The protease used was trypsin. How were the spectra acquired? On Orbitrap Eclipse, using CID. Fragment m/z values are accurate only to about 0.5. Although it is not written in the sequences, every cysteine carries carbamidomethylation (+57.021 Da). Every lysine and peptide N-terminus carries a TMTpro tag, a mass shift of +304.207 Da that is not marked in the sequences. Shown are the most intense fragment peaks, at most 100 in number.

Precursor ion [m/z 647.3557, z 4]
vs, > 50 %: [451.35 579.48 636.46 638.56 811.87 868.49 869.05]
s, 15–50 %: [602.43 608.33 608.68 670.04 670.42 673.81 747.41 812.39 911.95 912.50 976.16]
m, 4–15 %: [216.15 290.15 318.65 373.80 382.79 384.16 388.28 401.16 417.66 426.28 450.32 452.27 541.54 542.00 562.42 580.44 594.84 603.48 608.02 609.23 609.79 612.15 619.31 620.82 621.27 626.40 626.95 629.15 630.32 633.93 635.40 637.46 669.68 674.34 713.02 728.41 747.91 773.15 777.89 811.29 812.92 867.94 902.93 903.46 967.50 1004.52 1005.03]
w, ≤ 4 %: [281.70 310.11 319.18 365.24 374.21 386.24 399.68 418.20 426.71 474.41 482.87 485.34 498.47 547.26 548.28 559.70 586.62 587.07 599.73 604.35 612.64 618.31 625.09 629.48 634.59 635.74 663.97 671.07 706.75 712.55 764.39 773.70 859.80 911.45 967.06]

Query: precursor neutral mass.
2585.394 Da, found by subtracting 1.00728 from the m/z and multiplying the difference by 4.

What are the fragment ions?
451.35 y1 +K | 579.48 y2 +Q | 636.46 y3 +G | 426.28 y5(2+) +SQ | 620.82 y8(2+) +FEI | 673.81 b9(2+) | 811.87 b11(2+) +FE | 868.49 b12(2+) +I | 911.95 b13(2+) +S | 976.16 b14(2+) +Q | 1004.52 b15(2+) +G | 562.42 y2-17 | 619.31 y3-17 | 747.41 b10(2+) or y4-17 | 452.27 y1 iso1 | 580.44 y2 iso1 | 637.46 y3 iso1

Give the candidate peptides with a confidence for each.
TLEEGQRVEFEISQGQK
Assignment confidence: 99%

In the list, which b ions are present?
b9, b11, b12, b13, b14 and b15.

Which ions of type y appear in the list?
y1, y2, y3, y5 and y8.

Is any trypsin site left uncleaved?
1, namely after R7.

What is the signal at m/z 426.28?
The annotation at m/z 426.28 is y5(2+), which stands for the last 5 residues (SQGQK), charge 2+.